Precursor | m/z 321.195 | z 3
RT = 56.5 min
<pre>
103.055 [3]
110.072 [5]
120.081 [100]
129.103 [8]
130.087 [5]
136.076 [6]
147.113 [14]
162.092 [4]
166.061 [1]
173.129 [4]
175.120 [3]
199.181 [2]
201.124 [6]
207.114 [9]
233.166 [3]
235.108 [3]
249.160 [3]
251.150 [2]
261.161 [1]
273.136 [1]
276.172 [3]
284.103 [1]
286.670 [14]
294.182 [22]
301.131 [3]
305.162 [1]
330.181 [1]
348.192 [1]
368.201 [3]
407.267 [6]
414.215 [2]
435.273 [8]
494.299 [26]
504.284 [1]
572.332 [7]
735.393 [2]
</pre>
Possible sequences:
1. LLYHLFR [fairly confident, 95%]
Elemental formula: C48H72N12O9
Explained intensity: 57%
Bond coverage: 4 of 6
Protein match: E3 ubiquitin-protein ligase listerin (LTN1, O94822)
Residues: 1512-1518
Organism: Homo sapiens
Stretches of unproven order: L5-F6
Identified fragments:
y1 +R: 175.12
y3 +LF: 435.27
y4 +H: 572.33
y4^2: 286.67
y5 +Y: 735.39
y5^2: 368.20
y2-17: 305.16
a2: 199.18
int(LF-28): 233.17
int(HL): 251.15
int(LF): 261.16
int(YH-28): 273.14
int(YH): 301.13
int(LYH): 414.22
imm. H: 110.07
imm. F: 120.08
imm. Y: 136.08

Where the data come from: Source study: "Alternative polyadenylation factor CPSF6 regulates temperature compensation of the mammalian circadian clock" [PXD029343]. Sample: Homo sapiens. Recorded for this sample: strain: U-2 OS; material: cells. Digest: trypsin. These are HCD spectra acquired on Q Exactive HF.